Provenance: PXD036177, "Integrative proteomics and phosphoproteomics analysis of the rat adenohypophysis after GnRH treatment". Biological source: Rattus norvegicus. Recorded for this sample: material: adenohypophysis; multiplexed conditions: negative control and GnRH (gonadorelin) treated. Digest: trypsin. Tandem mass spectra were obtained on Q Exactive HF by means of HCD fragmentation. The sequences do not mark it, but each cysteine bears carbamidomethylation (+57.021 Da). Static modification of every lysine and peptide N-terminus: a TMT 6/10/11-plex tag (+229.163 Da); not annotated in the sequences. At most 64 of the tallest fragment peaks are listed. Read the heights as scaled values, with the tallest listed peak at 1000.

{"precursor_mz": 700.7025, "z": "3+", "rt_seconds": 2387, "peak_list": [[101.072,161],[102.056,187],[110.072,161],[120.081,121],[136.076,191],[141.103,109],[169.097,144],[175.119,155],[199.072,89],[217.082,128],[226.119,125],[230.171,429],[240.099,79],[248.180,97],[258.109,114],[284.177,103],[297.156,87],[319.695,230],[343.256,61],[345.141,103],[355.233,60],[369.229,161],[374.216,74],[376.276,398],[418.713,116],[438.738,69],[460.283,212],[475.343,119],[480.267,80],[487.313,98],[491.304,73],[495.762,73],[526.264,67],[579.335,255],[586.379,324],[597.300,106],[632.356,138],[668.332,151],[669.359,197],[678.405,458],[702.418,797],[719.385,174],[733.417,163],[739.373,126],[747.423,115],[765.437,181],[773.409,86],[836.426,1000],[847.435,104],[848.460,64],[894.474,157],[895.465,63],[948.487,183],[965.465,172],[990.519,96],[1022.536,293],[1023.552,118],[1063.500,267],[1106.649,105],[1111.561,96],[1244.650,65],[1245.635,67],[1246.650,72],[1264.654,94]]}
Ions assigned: 175.119: y1 +R, 526.264: y4 +STY, 597.300: y5 +A, 668.332: y6 +A, 739.373: y7 +A, 836.426: y8 +P, 418.713: y8++, 965.465: y9 +E, 480.267: b2 +YS, 579.335: b3 +V, 678.405: b4 +V, 765.437: b5 +S, 894.474: b6 +E, 1022.536: b7 +Q, 1264.654: b9 +LE, 747.423: b5-H2O, 1246.650: b9-H2O, 345.141: int(SEQ), 101.072: Imm-Q, 102.056: Imm-E, 136.076: Imm-Y, 230.171: tag ion
Candidate: YSVVSEQLEPAAASTYR
Probability: 99%
Mods: only the fixed ones; Chemical formula: C90[13C]4H147N22[15N]O31; Monoisotopic mass: 2099.0738 Da; Intensity explained: 43%; Measured neutral mass: 2099.086 Da; Order not fixed by the main ion series: Y1-S2, S14-Y16